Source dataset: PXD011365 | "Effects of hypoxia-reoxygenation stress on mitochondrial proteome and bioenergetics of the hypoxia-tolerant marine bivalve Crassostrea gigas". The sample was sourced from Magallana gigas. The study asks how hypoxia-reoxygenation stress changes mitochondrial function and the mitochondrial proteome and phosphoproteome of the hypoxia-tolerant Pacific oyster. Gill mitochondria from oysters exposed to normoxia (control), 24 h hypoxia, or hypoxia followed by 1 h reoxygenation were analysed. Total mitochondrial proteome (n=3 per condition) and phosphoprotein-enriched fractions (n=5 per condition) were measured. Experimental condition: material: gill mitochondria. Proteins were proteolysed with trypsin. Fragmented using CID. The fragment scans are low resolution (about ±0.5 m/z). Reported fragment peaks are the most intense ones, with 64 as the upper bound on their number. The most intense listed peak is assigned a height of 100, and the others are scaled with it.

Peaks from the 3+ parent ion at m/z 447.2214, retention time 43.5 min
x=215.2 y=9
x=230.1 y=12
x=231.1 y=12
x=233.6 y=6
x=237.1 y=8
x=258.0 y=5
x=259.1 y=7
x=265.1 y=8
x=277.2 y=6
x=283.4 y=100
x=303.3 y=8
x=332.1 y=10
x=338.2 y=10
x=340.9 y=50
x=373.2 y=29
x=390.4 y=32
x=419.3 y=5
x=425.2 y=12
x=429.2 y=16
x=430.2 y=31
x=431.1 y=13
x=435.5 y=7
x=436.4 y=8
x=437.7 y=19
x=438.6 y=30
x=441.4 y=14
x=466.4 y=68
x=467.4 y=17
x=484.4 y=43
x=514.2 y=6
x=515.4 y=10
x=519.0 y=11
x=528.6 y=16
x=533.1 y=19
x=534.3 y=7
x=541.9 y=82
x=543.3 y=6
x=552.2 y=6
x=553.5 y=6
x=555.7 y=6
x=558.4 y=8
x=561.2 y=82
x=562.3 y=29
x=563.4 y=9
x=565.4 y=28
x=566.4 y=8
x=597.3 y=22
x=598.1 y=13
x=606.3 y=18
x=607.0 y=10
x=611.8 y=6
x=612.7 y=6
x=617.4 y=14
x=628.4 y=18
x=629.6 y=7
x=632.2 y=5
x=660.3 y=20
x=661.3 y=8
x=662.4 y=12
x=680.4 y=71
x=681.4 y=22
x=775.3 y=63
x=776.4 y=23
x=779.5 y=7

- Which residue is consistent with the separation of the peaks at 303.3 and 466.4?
  Measured gap 163.1 versus residue mass 163.1: a match to tyrosine (Y).

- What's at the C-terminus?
  Lysine, symbol K.

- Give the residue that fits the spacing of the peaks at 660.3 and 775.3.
  The residue matching the gap of 115.0 is aspartate (D), residue mass 115.0.

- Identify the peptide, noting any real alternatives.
  (pyro)-QFNGMVDVYRK
How sure: almost certain

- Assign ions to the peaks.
  303.3: y2 +RK, 466.4: y3 +Y, 565.4: y4 +V, 283.4: y4++, 680.4: y5 +D, 340.9: y5++, 779.5: y6 +V, 390.4: y6++, 484.4: y8++ +GM, 259.1: b2 +(pyro)-QF, 373.2: b3 +N, 430.2: b4 +G, 561.2: b5 +M, 660.3: b6 +V, 775.3: b7 +D, 437.7: b8++ +V, 597.3: b10++ +YR, 543.3: b5-H2O, 441.4: parent-H2O+++, 467.4: y3 isotope, 562.3: b5 isotope, 566.4: y4 isotope, 661.3: b6 isotope, 681.4: y5 isotope, 776.4: b7 isotope

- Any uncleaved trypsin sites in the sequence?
  1 missed, following R10.

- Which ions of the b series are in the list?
  b2, b3, b4, b5, b6, b7, b8 and b10.

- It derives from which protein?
  ADP/ATP translocase (CGI_10025401, K1R0Y9), residues 155 to 165; it is shared, with other genes numbering 2.

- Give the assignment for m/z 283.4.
  The annotation at m/z 283.4 is y4++, which stands for the last 4 residues (VYRK), charge 2+.